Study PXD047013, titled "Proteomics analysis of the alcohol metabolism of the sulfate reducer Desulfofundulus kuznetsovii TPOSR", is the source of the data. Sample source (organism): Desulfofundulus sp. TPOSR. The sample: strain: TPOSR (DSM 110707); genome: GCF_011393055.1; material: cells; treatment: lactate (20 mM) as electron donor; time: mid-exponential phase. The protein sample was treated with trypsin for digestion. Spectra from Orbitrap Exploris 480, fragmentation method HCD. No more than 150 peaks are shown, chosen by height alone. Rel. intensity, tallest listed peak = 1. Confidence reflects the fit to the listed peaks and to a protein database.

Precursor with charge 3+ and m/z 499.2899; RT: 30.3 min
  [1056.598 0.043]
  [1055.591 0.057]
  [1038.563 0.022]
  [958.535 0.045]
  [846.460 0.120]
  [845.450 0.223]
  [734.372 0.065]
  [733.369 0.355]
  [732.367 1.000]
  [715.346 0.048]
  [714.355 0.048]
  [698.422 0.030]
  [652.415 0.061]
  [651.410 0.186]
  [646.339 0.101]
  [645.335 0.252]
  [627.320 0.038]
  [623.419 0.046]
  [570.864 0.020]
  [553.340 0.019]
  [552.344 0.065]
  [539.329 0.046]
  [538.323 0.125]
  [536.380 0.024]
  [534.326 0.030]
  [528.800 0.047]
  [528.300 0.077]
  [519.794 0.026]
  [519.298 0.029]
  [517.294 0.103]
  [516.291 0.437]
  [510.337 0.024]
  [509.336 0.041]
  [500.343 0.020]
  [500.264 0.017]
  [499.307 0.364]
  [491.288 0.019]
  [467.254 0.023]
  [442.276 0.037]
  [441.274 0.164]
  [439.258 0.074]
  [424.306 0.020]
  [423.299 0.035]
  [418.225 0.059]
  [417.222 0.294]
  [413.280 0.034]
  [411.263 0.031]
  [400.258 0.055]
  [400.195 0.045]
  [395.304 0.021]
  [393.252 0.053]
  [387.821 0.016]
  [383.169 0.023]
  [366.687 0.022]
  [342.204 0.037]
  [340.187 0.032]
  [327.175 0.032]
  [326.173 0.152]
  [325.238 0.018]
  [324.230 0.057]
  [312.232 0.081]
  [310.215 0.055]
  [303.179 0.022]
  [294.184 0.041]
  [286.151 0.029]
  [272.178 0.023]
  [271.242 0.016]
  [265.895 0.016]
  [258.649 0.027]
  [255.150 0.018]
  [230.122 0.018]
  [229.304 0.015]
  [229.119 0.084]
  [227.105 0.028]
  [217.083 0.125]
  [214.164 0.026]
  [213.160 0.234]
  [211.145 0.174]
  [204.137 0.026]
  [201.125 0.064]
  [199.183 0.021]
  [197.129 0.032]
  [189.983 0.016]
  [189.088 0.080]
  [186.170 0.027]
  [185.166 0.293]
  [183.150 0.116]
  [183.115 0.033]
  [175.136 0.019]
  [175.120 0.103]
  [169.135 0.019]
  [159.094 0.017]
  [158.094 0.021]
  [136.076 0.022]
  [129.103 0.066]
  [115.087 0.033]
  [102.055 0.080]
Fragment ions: 732.367 (y6), 516.291 (y4), 733.369 (y6 M+1), 417.222 (y3), 185.166 (a2), 645.335 (y5), 213.160 (b2), 845.450 (y7), 651.410 (b6), 211.145 (internal-PL), 441.274 (b4), 326.173 (internal-VEP), 538.323 (b5), 217.083 (internal-SE), 846.460 (y7 M+1), 183.150 (internal-PL-CO), 517.294 (y4 M+1), 175.120 (y1), 646.339 (y5 M+1), 229.119 (internal-VE), 312.232 (b3), 102.055 (imm(E)), 189.088 (internal-SE-CO), 528.300 (y9²⁺), 439.258 (internal-IVEP), 734.372 (y6 M+2), 201.125 (internal-IS), 652.415 (b6 M+1), 418.225 (y3 M+1), 1055.591 (y9), 324.230 (internal-PLI), 714.355 (y6-H2O), 715.346 (y6-NH3), 528.800 (y9²⁺ M+1), 623.419 (a6), 539.329 (b5 M+1), 400.195 (y3-NH3), 958.535 (y8), 1056.598 (y9 M+1), 627.320 (y5-H2O), 342.204 (internal-IVE), 442.276 (b4 M+1), 413.280 (a4), 183.115 (internal-IS-H2O), 340.187 (internal-EPL), 327.175 (internal-VEP M+1), 411.263 (internal-PLIS), 286.151 (y2-NH3), 519.298 (y9-H2O²⁺), 227.105 (internal-EP), 186.170 (a2 M+1), 258.649 (y4²⁺), 214.164 (b2 M+1), 1038.563 (y9-NH3), 303.179 (y2), 366.687 (y6²⁺), 158.094 (y1-NH3), 230.122 (internal-VE M+1)
Best hit: VIVEPLISEVNQR - 99%
Modified residues: none
Explained intensity: 82%
Backbone bonds with an ion: 11 of 12
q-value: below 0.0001
Protein: Heterodisulfide reductase subunit A (SAMN02745219_00975, A0A1M6DMM5)
Residues: 588-600
Neutral mass: 1494.848 Da
Residues the ladder does not order: V1-I2